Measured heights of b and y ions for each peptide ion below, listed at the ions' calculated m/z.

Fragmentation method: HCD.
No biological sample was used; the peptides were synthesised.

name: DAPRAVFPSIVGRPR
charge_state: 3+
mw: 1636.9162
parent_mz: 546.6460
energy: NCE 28
292.685;0.67 "y5 2+"
441.269;1.00 "y8 2+"
485.294;1.00 "y4"
584.363;1.00 "y5"
599.856;0.67 "y11 2+"
610.331;0.67 "b6"
683.883;0.33 "b13 2+"
757.399;1.00 "b7"
941.484;0.33 "b9"
END

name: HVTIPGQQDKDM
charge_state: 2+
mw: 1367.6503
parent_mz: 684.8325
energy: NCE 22
150.058;0.02 "y1"
237.135;1.00 "b2"
265.085;0.04 "y2"
338.182;0.19 "b3"
393.180;0.23 "y3"
451.266;0.59 "b4"
508.207;0.06 "y4"
605.341;0.02 "b6"
610.307;0.65 "b11 2+"
616.303;0.04 "y11 2+"
636.266;0.04 "y5"
733.399;0.05 "b7"
821.346;0.03 "y7"
861.458;0.08 "b8"
918.399;0.82 "y8"
976.485;0.10 "b9"
1031.483;0.12 "y9"
1132.530;0.71 "y10"
1231.599;0.09 "y11"
END

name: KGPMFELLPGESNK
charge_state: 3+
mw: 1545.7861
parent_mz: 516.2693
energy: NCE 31
147.113;0.06 "y1"
261.156;0.03 "y2"
316.156;0.77 "y6 2+"
345.668;0.03 "b6 2+"
348.188;0.05 "y3"
372.698;0.02 "y7 2+"
414.217;0.03 "b4"
477.230;0.03 "y4"
534.252;0.18 "y5"
561.285;0.05 "b5"
631.305;1.00 "y6"
690.328;0.27 "b6"
744.389;0.02 "y7"
803.412;0.60 "b7"
857.473;0.01 "y8"
916.496;0.16 "b8"
END

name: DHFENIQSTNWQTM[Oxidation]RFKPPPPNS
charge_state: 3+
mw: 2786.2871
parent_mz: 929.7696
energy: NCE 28
253.093;1.00 "b2"
317.146;0.06 "y3"
400.162;0.36 "b3"
414.198;0.24 "y4"
511.251;0.21 "y5"
529.204;0.18 "b4"
608.304;0.55 "y6"
643.247;0.15 "b5"
756.331;0.18 "b6"
858.420;0.06 "y14 2+"
884.390;0.09 "b7"
952.460;0.15 "y16 2+"
1016.489;0.21 "y17 2+"
1073.031;0.09 "y18 2+"
1090.503;0.12 "b17 2+"
1130.052;0.09 "y19 2+"
1139.029;0.03 "b18 2+"
1187.555;0.06 "b19 2+"
1194.574;0.15 "y20 2+"
1268.108;0.18 "y21 2+"
END

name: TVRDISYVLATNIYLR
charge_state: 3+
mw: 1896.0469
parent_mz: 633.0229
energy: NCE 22
175.119;0.12 "y1"
201.123;0.04 "b2"
288.203;0.09 "y2"
390.224;0.10 "y6 2+"
418.219;0.13 "b7 2+"
425.743;0.09 "y7 2+"
451.266;0.34 "y3"
467.753;0.57 "b8 2+"
482.285;0.19 "y8 2+"
524.295;0.56 "b9 2+"
531.819;0.04 "y9 2+"
559.814;0.35 "b10 2+"
564.350;0.21 "y4"
610.338;0.18 "b11 2+"
667.359;0.04 "b12 2+"
672.367;0.07 "b6"
678.393;0.46 "y5"
723.901;0.21 "b13 2+"
779.441;0.94 "y6"
805.433;0.04 "b14 2+"
835.431;0.59 "b7"
850.478;0.85 "y7"
934.499;1.00 "b8"
963.562;0.47 "y8"
1047.583;0.21 "b9"
1062.631;0.03 "y9"
1118.620;0.09 "b10"
END

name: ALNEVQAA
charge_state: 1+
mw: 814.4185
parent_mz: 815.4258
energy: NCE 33
185.128;0.18 "b2"
289.151;0.13 "y3"
299.171;0.64 "b3"
428.214;1.00 "b4"
527.282;0.20 "b5"
655.341;0.05 "b6"
726.378;0.08 "b7"
END